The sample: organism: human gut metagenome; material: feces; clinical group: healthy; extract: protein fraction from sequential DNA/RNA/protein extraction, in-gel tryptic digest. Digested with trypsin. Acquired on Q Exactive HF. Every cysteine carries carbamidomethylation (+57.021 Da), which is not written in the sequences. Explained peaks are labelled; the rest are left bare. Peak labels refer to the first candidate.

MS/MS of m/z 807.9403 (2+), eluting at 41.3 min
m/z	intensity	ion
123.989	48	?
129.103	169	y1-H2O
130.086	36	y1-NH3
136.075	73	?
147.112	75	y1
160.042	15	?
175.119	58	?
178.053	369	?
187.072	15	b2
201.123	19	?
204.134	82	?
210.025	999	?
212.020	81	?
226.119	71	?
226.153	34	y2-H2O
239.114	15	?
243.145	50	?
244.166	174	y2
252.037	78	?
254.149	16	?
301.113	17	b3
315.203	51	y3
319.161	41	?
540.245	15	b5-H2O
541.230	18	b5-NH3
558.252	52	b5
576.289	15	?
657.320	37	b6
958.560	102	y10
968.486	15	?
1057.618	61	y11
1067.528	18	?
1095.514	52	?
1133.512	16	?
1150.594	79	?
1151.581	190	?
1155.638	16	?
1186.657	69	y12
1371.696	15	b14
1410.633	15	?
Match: DANKEVGTGTLTLAPK
Confidence in the match: 0.99
Elemental formula: C69H119N19O25; Calculated mass: 1613.8625 Da; Error: +2.2 ppm; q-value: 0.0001